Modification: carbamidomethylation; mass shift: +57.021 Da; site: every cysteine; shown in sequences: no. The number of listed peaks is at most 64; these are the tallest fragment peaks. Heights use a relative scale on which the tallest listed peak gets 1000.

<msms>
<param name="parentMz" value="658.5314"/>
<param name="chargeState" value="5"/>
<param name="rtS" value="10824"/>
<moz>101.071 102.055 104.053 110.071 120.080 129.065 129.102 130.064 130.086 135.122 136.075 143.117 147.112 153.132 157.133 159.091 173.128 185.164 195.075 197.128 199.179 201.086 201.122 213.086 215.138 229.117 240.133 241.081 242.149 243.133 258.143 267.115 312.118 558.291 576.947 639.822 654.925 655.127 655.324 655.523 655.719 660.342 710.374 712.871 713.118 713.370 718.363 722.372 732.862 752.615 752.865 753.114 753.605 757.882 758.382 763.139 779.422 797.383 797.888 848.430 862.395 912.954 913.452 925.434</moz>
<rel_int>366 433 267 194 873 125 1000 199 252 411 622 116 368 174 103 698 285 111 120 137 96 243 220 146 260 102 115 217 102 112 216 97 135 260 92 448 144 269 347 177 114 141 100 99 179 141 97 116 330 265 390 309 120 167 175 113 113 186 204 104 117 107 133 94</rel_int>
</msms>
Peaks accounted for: 101.07 -> immonium Q, 102.06 -> immonium E, 129.10 -> y1-H2O, 130.09 -> y1-NH3, 136.08 -> immonium Y, 147.11 -> y1, 159.09 -> immonium W, 213.09 -> a2, 241.08 -> b2, 258.14 -> y2-NH3, 312.12 -> b3, 558.29 -> y9^2, 639.82 -> y10^2, 654.93 -> precursor-H2O^5, 655.13 -> precursor-NH3^5, 655.32 -> precursor-NH3^5+i, 655.52 -> precursor-NH3^5+2i, 655.72 -> precursor-NH3^5+3i, 718.36 -> b12-H2O^2, 732.86 -> y11^2, 797.38 -> y12^2, 797.89 -> y12^2+i, 848.43 -> b14^2, 912.95 -> b15^2, 913.45 -> b15^2+i
Interpretation: [-17.0265]-QEAEWKEKAIKELEEWYARQDEQLQK - 0.90
PTMs: cyclisation to pyroglutamate on the N-terminus | Molecular formula: C147H222N38O48 | Calculated mass: 3287.6099 Da | Share of listed intensity explained: 51% | Protein's organism: Homo sapiens

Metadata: The sample material stems from Homo sapiens. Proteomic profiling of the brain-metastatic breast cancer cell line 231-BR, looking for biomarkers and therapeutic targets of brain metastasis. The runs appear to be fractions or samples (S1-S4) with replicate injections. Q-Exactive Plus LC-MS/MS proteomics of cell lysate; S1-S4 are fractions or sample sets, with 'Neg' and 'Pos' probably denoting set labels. Protein digestion was performed with trypsin. These are HCD spectra.